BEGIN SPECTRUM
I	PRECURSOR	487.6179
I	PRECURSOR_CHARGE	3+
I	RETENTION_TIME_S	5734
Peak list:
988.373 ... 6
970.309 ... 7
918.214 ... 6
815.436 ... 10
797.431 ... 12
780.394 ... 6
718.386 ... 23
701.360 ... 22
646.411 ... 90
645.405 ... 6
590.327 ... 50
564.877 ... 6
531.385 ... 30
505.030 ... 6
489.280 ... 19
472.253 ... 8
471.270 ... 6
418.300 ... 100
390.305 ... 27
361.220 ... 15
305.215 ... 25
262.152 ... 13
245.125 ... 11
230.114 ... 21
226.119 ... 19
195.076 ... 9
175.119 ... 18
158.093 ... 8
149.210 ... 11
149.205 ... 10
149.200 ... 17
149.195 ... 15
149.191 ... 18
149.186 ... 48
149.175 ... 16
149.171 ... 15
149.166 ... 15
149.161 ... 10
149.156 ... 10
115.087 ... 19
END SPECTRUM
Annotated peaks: 175.119 y1 +R; 262.152 y2 +S; 361.220 y3 +V; 489.280 y4 +Q; 590.327 y5 +T; 718.386 y6 +Q; 815.436 y7 +P; 418.300 b1 +(tmtpro)-L; 531.385 b2 +I; 646.411 b3 +D; 158.093 y1-NH3; 245.125 y2-NH3; 471.270 y4-H2O; 472.253 y4-NH3; 701.360 y6-NH3; 797.431 y7-H2O; 390.305 a1; 226.119 internal PQ; 230.114 internal QT; 305.215 cleaved tag
Shortlist:
#1 (tmtpro)-LIDPQTQVSR (prob. 99%)
Formula: C57[13C]7H110N16[15N]2O20
Error: -0.0 ppm
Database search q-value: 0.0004
Protein match: DCC-interacting protein 13-beta (Appl2, Q8K3G9)
Organism: Mus musculus
Observed mass: 1459.832 Da
Order not shown by the fragments: none

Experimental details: Sample: Mus musculus. The sample: strain: Ts65Dn x B6C3F1 offspring; material: cerebral cortex synaptic fraction; extract: Triton-insoluble synaptic fraction. The protein sample was treated with trypsin for digestion. Which instrument? Orbitrap Fusion.